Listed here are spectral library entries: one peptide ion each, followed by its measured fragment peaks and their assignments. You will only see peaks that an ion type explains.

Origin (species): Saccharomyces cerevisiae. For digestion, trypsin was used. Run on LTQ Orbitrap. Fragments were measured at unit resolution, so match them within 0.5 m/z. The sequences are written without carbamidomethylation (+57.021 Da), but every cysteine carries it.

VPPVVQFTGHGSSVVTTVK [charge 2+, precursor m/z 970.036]
393.29 [1357] [b_4],
492.37 [757] [b_5],
529.47 [268] [y_5-H2O],
620.35 [779] [b_6],
647.27 [1280] [b_13++],
697.04 [2062] [b_14++],
724.47 [285] [y_14++],
733.54 [510] [y_7],
746.47 [817] [b_15++],
767.34 [1289] [b_7],
773.90 [832] [y_15++],
820.62 [1036] [y_8],
823.52 [262] [y_16++],
850.60 [669] [b_8-H2O],
868.63 [477] [b_8],
872.09 [4033] [y_17++],
877.53 [3935] [y_9],
896.99 [877] [b_18++],
907.49 [620] [b_9-H2O],
911.54 [1671] [y_18-H2O++],
920.63 [9999] [y_18++],
925.55 [2534] [b_9],
926.75 [830] [b_9 iso1],
961.15 [796] [precursor-H2O++],
1014.73 [2245] [y_10],
1062.71 [2270] [b_10],
1071.68 [3034] [y_11],
1119.65 [565] [b_11],
1172.66 [3654] [y_12],
1206.61 [546] [b_12],
1301.73 [514] [y_13-H2O],
1319.70 [2649] [y_13],
1374.80 [587] [b_14-H2O],
1392.67 [1979] [b_14],
1429.83 [767] [y_14-H2O],
1430.81 [1340] [y_14-NH3],
1447.84 [1745] [y_14],
1473.79 [457] [b_15-H2O],
1491.81 [3315] [b_15],
1546.76 [1452] [y_15],
1592.76 [737] [b_16],
1742.94 [4375] [y_17],
1793.09 [515] [b_18]
How sure: 99%

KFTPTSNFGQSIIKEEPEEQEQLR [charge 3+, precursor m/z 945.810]
802.41 [1389] [y_6],
864.63 [1769] [y_14++],
931.51 [2241] [y_7],
1028.42 [6450] [y_8],
1029.55 [1527] [y_8 iso1],
1157.53 [1924] [y_9],
1230.34 [9999] [y_21++],
1280.94 [4118] [y_22++],
1354.45 [4819] [y_23++],
1414.55 [1546] [y_11],
1415.65 [795] [y_11 iso1]
How sure: 99%